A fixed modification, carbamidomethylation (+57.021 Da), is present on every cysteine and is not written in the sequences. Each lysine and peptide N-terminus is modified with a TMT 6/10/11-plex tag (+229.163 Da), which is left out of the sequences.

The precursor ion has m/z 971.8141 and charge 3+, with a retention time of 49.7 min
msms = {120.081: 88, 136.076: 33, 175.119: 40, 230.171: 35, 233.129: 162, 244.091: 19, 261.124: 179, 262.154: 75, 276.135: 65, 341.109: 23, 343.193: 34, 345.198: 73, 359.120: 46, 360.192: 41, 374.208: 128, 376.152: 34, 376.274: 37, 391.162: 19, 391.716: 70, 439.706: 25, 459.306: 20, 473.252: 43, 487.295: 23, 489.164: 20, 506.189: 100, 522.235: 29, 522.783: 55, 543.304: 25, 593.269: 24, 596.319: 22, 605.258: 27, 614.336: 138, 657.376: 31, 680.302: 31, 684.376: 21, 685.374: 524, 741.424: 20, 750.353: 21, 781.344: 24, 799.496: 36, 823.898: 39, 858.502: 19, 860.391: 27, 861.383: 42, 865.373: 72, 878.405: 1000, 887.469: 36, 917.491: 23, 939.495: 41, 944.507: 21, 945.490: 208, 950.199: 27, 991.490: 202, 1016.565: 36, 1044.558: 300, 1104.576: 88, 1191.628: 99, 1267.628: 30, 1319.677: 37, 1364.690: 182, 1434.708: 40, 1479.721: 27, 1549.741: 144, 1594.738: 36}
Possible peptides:
1. DPTAAPYVFQDDPYLIPTSAMESR (confidence 0.99)
Theoretical neutral mass: 2912.4105 Da | Precursor error: +3.4 ppm | Bond coverage: 19 of 23 | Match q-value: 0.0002 | From protein: Small ribosomal subunit protein mS39 (Ptcd3, A0A8I6ANU2) | Position in protein: 106-129 | Precursor neutral mass: 2912.420 Da
Annotated peaks: 120.081 -> Imm-F | 136.076 -> Imm-Y | 175.119 -> y1 | 230.171 -> whole tag | 233.129 -> int. PY-28 | 244.091 -> int. QD | 261.124 -> int. PY | 262.154 -> y2 | 276.135 -> int. FQ | 345.198 -> b1 | 359.120 -> int. QDD | 360.192 -> int. PYV | 374.208 -> int. PYL | 376.152 -> int. DPY | 391.162 -> int. FQD | 439.706 -> y8^2 | 487.295 -> int. PYLI | 506.189 -> int. FQDD | 522.235 -> y4 | 543.304 -> b3 | 593.269 -> y5 | 596.319 -> b4-18 | 614.336 -> b4 | 657.376 -> a5 | 680.302 -> y6 | 685.374 -> b5 | 860.391 -> y8-18 | 861.383 -> y8-17 | 878.405 -> y8 | 917.491 -> a7 | 945.490 -> b7 | 991.490 -> y9 | 1016.565 -> a8 | 1044.558 -> b8 | 1104.576 -> y10 | 1191.628 -> b9 | 1267.628 -> y11 | 1319.677 -> b10 | 1364.690 -> y12 | 1434.708 -> b11 | 1479.721 -> y13 | 1549.741 -> b12 | 1594.738 -> y14

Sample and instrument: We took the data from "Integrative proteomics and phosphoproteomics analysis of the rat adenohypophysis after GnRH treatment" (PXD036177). Organism(s): Rattus norvegicus. Sample details: material: adenohypophysis; multiplexed conditions: negative control and GnRH (gonadorelin) treated. Proteins were cut into peptides with trypsin. Acquisition details: instrument Q Exactive HF, fragmentation HCD.